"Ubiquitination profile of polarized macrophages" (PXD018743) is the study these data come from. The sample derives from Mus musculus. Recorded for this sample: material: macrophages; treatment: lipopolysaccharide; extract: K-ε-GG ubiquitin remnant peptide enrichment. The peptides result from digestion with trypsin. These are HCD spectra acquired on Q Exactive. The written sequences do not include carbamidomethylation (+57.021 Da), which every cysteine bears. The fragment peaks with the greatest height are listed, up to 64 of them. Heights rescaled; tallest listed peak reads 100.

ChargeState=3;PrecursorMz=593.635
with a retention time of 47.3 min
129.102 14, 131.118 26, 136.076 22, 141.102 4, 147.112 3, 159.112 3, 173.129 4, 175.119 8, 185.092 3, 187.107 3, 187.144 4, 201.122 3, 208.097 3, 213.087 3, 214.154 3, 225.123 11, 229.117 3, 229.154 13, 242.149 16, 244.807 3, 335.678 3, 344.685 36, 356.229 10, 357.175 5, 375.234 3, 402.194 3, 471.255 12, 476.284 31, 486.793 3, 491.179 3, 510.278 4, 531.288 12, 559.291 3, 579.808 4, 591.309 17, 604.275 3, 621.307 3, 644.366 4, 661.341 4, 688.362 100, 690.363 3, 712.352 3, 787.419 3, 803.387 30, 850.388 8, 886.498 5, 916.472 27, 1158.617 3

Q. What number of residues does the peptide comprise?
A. Length: 14 residues.

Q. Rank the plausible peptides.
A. LQDTYK[GG]LDPDTISR
Estimated confidence: 0.99

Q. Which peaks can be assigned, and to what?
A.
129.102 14 ?, 131.118 26 ?, 136.076 22 imm. Y, 141.102 4 ?, 147.112 3 ?, 159.112 3 ?, 173.129 4 internal-IS-CO, 175.119 8 y1, 185.092 3 internal-DP-CO, 187.107 3 ?, 187.144 4 ?, 201.122 3 internal-IS, 208.097 3 ?, 213.087 3 internal-DP, 214.154 3 a2, 225.123 11 b2-NH3, 229.117 3 internal-LD, 229.154 13 ?, 242.149 16 b2, 244.807 3 ?, 335.678 3 y6-H2O++, 344.685 36 y6++, 356.229 10 internal-K[GG]L, 357.175 5 b3, 375.234 3 y3, 402.194 3 y7++, 471.255 12 internal-K[GG]LD, 476.284 31 y4, 486.793 3 ?, 491.179 3 ?, 510.278 4 ?, 531.288 12 ?, 559.291 3 ?, 579.808 4 y9++, 591.309 17 y5, 604.275 3 ?, 621.307 3 ?, 644.366 4 ?, 661.341 4 y10++, 688.362 100 y6, 690.363 3 ?, 712.352 3 ?, 787.419 3 ?, 803.387 30 y7, 850.388 8 ?, 886.498 5 ?, 916.472 27 y8, 1158.617 3 y9

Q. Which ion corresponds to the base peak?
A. Peak at m/z 688.362, assigned y6: the last 6 residues (PDTISR), charge 1+.

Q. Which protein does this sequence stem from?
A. Prolyl 4-hydroxylase subunit alpha-2 (P4ha2, Q60716), residues 141 to 154.